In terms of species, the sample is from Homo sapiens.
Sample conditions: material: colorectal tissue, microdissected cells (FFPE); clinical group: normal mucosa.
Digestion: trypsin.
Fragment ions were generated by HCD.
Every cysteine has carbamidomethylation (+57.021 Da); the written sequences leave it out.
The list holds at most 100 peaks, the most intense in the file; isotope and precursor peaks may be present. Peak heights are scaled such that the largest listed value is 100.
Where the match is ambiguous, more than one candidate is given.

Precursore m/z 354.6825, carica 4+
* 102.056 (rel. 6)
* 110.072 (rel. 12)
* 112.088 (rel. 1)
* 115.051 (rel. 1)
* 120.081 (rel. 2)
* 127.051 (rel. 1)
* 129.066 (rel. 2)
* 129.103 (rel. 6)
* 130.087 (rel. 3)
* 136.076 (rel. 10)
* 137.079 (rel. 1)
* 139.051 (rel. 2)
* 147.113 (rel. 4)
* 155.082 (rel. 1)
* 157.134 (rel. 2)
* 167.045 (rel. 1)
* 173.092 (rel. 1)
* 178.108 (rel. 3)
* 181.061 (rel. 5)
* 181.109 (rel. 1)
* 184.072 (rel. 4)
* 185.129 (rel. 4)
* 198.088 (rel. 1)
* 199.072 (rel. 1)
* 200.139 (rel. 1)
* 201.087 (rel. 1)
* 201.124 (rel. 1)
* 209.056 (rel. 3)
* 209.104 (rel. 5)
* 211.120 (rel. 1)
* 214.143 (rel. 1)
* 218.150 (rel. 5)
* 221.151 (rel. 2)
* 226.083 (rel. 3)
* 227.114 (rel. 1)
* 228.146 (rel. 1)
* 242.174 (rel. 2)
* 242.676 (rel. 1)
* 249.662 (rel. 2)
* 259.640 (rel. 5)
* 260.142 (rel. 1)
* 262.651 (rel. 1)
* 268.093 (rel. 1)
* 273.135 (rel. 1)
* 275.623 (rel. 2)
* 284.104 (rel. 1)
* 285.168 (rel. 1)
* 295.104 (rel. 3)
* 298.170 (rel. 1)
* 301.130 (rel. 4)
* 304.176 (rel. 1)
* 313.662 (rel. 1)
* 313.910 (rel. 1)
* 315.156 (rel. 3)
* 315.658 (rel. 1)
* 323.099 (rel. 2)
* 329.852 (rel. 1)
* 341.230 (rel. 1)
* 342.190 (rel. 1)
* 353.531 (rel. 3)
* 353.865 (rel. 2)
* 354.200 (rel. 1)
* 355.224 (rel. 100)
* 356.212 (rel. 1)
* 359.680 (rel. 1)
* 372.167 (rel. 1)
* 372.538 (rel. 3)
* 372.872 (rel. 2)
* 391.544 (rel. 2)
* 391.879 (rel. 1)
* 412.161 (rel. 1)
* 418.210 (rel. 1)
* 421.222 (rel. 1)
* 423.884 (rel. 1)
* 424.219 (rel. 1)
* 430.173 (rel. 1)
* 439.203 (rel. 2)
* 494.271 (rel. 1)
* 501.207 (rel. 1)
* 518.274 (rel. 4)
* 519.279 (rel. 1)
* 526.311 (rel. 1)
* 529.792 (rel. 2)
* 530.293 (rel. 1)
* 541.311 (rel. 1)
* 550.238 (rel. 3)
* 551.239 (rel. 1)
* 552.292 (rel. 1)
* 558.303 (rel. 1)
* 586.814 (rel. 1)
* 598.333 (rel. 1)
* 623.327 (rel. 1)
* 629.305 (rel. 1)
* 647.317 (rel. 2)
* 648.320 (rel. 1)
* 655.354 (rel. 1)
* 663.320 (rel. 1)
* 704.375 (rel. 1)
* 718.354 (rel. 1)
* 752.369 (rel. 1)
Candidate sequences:
- ENGGARLAEYHAK: 99%
Calculated mass: 1414.6953 Da
Precursor error: +3.9 ppm
Explained intensity: 42%
Bond coverage: 10 of 12
Organism: Homo sapiens
Neutral mass: 1414.701 Da
Order taken from the database: E1-N2, R6-L7
Peak identities:
102.06	a1
110.07	imm H
112.09	imm R-NH3
115.05	internal-GG
129.07	internal-GA
129.10	y1-H2O
130.09	y1-NH3
136.08	imm Y
137.08	imm Y 13C
147.11	y1
157.13	internal-LA-CO
173.09	internal-AE-CO
178.11	y3++
181.11	internal-HA-CO
185.13	internal-LA
200.14	y2-H2O
201.09	internal-AE
201.12	y2-NH3
209.10	internal-HA
218.15	y2
226.08	b2-H2O
228.15	internal-AR
259.64	y4++
260.14	y4++ 13C
273.14	internal-YH-CO
285.17	internal-GAR
301.13	internal-YH
315.16	y5-H2O++
315.66	y5-H2O++ 13C
329.85	y8+++
341.23	internal-ARL
342.19	internal-GGAR
359.68	y6++
372.17	internal-YHA
372.54	y10+++
372.87	y10+++ 13C
391.54	y11+++
391.88	y11+++ 13C
412.16	internal-EYH-H2O
430.17	internal-EYH
494.27	y8++
501.21	internal-AEYH
518.27	y4
519.28	y4 13C
529.79	y9++
530.29	y9++ 13C
558.30	y10++
586.81	y11++
629.31	y5-H2O
647.32	y5
648.32	y5 13C
718.35	y6
752.37	b8-NH3